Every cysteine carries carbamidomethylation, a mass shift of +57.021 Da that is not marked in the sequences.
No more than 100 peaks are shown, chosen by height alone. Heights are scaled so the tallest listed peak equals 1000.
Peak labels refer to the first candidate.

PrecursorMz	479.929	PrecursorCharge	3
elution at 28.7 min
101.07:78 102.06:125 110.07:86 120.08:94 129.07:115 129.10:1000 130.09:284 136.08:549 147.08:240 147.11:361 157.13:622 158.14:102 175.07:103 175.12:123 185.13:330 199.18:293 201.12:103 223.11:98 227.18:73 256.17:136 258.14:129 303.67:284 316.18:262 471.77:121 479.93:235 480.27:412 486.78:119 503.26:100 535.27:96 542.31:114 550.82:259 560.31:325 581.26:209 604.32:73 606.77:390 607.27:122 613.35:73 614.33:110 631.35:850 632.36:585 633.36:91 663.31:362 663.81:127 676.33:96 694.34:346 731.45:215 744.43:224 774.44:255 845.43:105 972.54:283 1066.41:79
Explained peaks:
mz,ion
147.11,y1+
560.31,y4+
631.35,y5+
316.18,y5++
744.43,y6+
972.54,y8+
486.78,y8++
550.82,y9++
175.07,b2+
581.26,b5+
694.34,b6+
129.10,y1-H2O+
130.09,y1-NH3+
258.14,y2-H2O+
542.31,y4-H2O+
613.35,y5-H2O+
614.33,y5-NH3+
676.33,b6-H2O+
147.08,a2+
479.93,precursor+++
157.13,internal-LA-CO
185.13,internal-LA
199.18,internal-LL-CO
227.18,internal-LL
101.07,imm Q
102.06,imm E
136.08,imm Y
158.14,internal-LA-CO 13C
632.36,y5+ 13C
633.36,y5+ 13C2
Top hit: SSYKDLLAQREK 0.99
Mods: none | Elemental formula: C62H104N18O21 | Backbone bonds with an ion: 8 of 11 | Observed mass: 1436.765 Da

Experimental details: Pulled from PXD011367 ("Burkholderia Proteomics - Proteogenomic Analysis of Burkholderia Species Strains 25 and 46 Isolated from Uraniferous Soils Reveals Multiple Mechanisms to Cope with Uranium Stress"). Sample organism: Burkholderia sp. H5.7(2011). Experimental condition: strain: SRS-46; genome: SAMN08567954; material: cells; treatment: untreated (no uranium); dose: 0 µM uranium; time: 1 day; medium: 4 M medium with 0.04% yeast extract. Protein cleavage by trypsin. Acquisition instrument: Q Exactive.